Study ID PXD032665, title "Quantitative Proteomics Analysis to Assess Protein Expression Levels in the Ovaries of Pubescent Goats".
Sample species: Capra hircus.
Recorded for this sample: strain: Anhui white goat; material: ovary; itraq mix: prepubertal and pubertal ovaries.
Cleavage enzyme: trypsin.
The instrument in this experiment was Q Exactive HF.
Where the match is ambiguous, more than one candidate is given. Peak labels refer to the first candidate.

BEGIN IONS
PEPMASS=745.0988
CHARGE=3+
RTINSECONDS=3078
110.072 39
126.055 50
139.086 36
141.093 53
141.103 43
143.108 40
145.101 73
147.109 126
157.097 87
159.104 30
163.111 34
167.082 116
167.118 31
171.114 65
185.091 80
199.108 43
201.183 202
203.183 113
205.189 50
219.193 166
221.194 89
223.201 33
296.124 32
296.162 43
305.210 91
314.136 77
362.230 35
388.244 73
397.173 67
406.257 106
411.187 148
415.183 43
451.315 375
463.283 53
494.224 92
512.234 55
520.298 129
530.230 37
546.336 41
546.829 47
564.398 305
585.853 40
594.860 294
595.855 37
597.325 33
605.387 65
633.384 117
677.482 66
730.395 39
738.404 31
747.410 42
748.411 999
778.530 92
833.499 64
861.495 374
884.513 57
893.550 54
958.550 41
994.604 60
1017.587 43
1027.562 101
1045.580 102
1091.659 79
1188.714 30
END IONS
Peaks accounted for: 157.10 internal PS-CO | 167.08 internal PS-H2O | 171.11 internal GL | 185.09 internal PS | 199.11 internal PT | 296.12 internal PTD-H2O | 296.16 internal PPT | 305.21 whole tag | 314.14 internal PTD | 406.26 b1 | 411.19 internal PPTD | 415.18 internal PTDT | 451.32 y1 | 463.28 b2 | 512.23 internal PPTDT | 520.30 b3 | 546.34 y7++ | 564.40 y2 | 585.85 y8-H2O++ | 594.86 y8++ | 605.39 a4 | 633.38 b4 | 677.48 y3 | 730.40 b5-H2O | 748.41 b5 | 778.53 y4 | 833.50 a6 | 861.50 b6 | 893.55 y5 | 958.55 b7 | 994.60 y6 | 1017.59 a8 | 1027.56 b8-H2O | 1045.58 b8 | 1091.66 y7 | 1188.71 y8
Suggested sequence: (+304.21)-TGGLDLPSPPTDTLLK(+304.21)
Confidence: 0.99
Runners-up: none
Formula: C86[13C]14H169N23[15N]2O31; Share of listed intensity explained: 72%; From protein: Procollagen C-endopeptidase enhancer (PCOLCE, A0A8C2Y0C4); Location: 401-416; Taxon: Capra hircus; Observed mass: 2232.275 Da